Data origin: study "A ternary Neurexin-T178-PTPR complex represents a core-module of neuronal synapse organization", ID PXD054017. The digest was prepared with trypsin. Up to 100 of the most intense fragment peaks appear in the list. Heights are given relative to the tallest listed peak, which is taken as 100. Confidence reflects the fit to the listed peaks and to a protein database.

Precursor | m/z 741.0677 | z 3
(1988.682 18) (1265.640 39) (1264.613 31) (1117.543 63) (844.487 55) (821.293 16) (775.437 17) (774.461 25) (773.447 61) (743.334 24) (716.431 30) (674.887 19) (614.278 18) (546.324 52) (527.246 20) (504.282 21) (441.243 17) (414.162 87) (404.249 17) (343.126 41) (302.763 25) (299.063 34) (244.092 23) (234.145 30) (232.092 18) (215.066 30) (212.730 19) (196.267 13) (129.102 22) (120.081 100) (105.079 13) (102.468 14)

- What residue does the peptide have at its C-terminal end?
  Lysine [K].

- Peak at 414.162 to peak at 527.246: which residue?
  The spacing comes out at 113.084. That corresponds to leucine or isoleucine (L/I), residue mass 113.084.

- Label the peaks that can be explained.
  120.081 → imm. F
129.102 → y1-18
215.066 → b2
234.145 → y2
244.092 → internal DQ
343.126 → b3
404.249 → y4
414.162 → b4
504.282 → internal FLKD
527.246 → b5
546.324 → y6
614.278 → b6
716.431 → y8
743.334 → b7-18
773.447 → y9
844.487 → y10
1117.543 → b10
1264.613 → b11

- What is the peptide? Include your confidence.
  {"(+42.01)-GDQALSFLKDFLAGGIAAAVSK": "confident, 99%"}

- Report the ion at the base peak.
  m/z 120.081 is identified as imm. F, representing the immonium ion of phenylalanine.

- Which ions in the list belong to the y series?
  y2, y4, y6, y8, y9 and y10.